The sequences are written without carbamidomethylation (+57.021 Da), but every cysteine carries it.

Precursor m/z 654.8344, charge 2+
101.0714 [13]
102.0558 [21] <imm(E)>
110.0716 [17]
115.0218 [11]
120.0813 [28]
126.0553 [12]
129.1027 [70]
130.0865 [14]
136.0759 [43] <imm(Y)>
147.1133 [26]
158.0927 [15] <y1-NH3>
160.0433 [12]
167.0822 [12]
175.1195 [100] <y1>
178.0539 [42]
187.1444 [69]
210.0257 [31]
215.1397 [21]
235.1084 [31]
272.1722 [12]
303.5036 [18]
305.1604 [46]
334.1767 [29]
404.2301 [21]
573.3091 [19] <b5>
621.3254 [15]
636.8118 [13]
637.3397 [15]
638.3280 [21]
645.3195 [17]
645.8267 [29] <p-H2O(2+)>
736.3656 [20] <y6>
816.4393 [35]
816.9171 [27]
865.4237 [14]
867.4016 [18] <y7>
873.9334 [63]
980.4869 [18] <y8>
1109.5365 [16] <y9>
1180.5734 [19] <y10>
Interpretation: KAELMDYSPVR
Conf.: 99%
PTMs: none | Mass error: -0.1 ppm | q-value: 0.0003 | Measured neutral mass: 1307.654 Da | Order taken from the database: D6-V10

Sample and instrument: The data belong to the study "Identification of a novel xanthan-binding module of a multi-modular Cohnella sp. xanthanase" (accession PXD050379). This sample is of Cohnella sp. origin. Culture supernatants in LDS buffer, short NuPAGE run, in-gel trypsin digestion; nanoLC C18 110 min gradient on Q Exactive HF-X, positive DDA HCD; MaxQuant LFQ. Recorded for this sample: strain: 56 VKM B-36720; genome: JAZDQE000000000; material: culture supernatant (secretome); extract: in-gel tryptic digest. Digestion enzyme: trypsin. The peptide ions were fragmented by HCD.